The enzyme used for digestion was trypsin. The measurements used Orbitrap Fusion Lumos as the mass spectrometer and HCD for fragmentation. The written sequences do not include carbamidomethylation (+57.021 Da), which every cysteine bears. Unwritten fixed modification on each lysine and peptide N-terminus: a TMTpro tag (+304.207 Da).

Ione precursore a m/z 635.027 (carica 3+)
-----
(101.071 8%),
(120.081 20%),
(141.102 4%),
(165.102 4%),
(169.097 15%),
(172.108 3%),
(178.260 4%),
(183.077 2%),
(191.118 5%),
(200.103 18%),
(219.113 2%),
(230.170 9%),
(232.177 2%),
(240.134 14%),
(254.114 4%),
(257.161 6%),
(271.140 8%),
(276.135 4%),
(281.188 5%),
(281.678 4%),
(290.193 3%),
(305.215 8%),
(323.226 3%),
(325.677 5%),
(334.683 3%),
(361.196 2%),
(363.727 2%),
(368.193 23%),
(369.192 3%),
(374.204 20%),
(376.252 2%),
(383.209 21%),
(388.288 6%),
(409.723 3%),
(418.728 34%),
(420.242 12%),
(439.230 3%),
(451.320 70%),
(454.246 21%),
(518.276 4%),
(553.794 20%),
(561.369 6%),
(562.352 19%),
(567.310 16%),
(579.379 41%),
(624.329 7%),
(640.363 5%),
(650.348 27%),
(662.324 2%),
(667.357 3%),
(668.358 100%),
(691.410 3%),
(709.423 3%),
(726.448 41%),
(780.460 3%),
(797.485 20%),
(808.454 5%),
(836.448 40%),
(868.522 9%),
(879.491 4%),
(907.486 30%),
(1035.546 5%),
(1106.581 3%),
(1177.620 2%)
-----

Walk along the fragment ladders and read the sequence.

The precursor has m/z 635.027 and charge 3+, which gives a neutral mass of 1902.059 Da.

With water plus a proton (19.018) as the starting point, the y ladder from the C-terminus reads:
y1 451.320: +432.302 = K(+304.21)
y2 579.379: +128.059 = Q
y3 726.448: +147.069 = F
y4 797.485: +71.037 = A
y5 868.522: +71.037 = A
From the last y ion to the intact peptide (MH+): 1034.54 = a gap, left open

b series from the N-terminal end, starting value H+ (1.007):
b1 420.242: +419.235 = D with the terminal +304.21
b2 567.310: +147.068 = F
b3 668.358: +101.048 = T
b5 836.448: +168.090 = a gap (could be A + P, in either order)
b6 907.486: +71.038 = A
b7 1035.546: +128.060 = Q
b8 1106.581: +71.035 = A
b9 1177.620: +71.039 = A
Delta (MH+ - H2O - last b): 707.44 = a gap, left open

Putting the steps together: DFT<gap 168.090>AQAAFQK. This is not a full sequence.

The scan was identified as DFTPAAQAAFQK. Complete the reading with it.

Gap 168.090 -> PA (168.090)
Peptide mass: 1902.050 Da (calculated).

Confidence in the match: firm
Ion assignments:
ion	m/z
immonium Q	101.071
immonium F	120.081
PA-CO internal	141.102
PA internal	169.097
AQ-CO internal	172.108
AF-CO internal	191.118
AQ internal	200.103
AF internal	219.113
PAA internal	240.134
AAQ internal	271.140
FQ internal	276.135
y2-NH3 2+	281.678
y2 2+	290.193
cleaved tag	305.215
y3 2+	363.727
PAAQ internal	368.193
b1	420.242
PAAQA internal	439.230
y1	451.320
y2-H2O	561.369
y2-NH3	562.352
b2	567.310
y2	579.379
a3	640.363
b3-H2O	650.348
b3	668.358
y3-NH3	709.423
y3	726.448
y4-NH3	780.460
y4	797.485
a5	808.454
b5	836.448
y5	868.522
a6	879.491
b6	907.486
b7	1035.546
b8	1106.581
b9	1177.620